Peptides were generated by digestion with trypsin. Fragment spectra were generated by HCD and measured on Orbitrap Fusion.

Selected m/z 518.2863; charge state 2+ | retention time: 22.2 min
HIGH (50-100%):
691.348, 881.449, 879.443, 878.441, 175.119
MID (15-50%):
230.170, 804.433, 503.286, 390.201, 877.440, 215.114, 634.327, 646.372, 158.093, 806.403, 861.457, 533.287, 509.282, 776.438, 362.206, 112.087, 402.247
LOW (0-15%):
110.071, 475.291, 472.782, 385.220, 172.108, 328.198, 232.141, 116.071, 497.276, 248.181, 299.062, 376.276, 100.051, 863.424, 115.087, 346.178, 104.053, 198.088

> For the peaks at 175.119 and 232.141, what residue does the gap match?
Here the gap is 57.022, a match for glycine (G) with its residue mass of 57.021.

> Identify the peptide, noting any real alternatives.
(+229.16)-C(+57.02)LMGLGR
Est. probability: 99%

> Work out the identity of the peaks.
Imm-M 104.05, Imm-R-NH3 112.09, y1-NH3 158.09, y1 175.12, y2-NH3 215.11, intact tag 230.17, y2 232.14, y3-NH3 328.20, a1 362.21, y4-NH3 385.22, b1 390.20, y4 402.25, a2 475.29, b2 503.29, p-H2O++ 509.28, y5 533.29, b3 634.33, y6 646.37, b4 691.35, a5 776.44, b5 804.43, b6 861.46

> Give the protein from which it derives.
Beta-defensin 129 (DEFB129, Q9H1M3), residues 27 to 33.

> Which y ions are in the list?
y1, y2, y4, y5 and y6.